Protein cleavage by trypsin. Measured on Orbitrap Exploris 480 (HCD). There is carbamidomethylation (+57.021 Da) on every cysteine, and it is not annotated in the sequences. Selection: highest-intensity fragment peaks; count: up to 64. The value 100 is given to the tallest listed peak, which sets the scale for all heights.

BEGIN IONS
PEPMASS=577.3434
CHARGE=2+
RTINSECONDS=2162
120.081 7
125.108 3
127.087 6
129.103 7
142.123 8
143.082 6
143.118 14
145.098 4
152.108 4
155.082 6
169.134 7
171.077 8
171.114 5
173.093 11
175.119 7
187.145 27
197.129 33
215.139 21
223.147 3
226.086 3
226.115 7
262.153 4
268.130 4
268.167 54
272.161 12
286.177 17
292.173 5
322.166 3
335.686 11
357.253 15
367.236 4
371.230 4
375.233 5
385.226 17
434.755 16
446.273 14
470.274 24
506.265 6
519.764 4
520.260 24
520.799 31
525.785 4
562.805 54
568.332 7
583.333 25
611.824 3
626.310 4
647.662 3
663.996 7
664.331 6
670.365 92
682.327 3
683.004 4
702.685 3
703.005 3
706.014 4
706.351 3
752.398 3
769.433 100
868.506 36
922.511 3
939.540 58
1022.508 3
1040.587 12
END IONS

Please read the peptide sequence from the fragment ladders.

The precursor, m/z 577.3434 with charge state 2+, has neutral mass 1152.672 Da.

y series read C-terminus first; origin at water plus a proton (19.018):
y1 175.119: +156.101 = R
y2 262.153: +87.034 = S
y3 375.233: +113.080 = L/I
y4 446.273: +71.040 = A
y5 583.333: +137.060 = H
y6 670.365: +87.032 = S
y7 769.433: +99.068 = V
y8 868.506: +99.073 = V
y9 939.540: +71.034 = A
y10 1040.587: +101.047 = T
MH+ minus the last y ion: 113.09 = L/I

b ladder from the N-terminus, baseline proton = 1.007:
b2 215.139: +214.132 = a gap that may be L/I + T (this step gives no order)
b3 286.177: +71.038 = A

Peptide: LTAVVSHALSR | calculated mass: 1152.662 Da. The masses do not tell L from I, so that choice is not read from the ladders.

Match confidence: confident
Labelled peaks:
175.119 → y1
262.153 → y2
375.233 → y3
446.273 → y4
583.333 → y5
292.173 → y5++
670.365 → y6
335.686 → y6++
769.433 → y7
868.506 → y8
434.755 → y8++
939.540 → y9
470.274 → y9++
1040.587 → y10
520.799 → y10++
215.139 → b2
286.177 → b3
922.511 → y9-NH3
197.129 → b2-H2O
268.167 → b3-H2O
367.236 → b4-H2O
187.145 → a2
568.332 → precursor-H2O++
143.118 → int AV-CO
145.098 → int TA-CO
155.082 → int TA-H2O
171.114 → int AV
173.093 → int TA
272.161 → int TAV
371.230 → int TAVV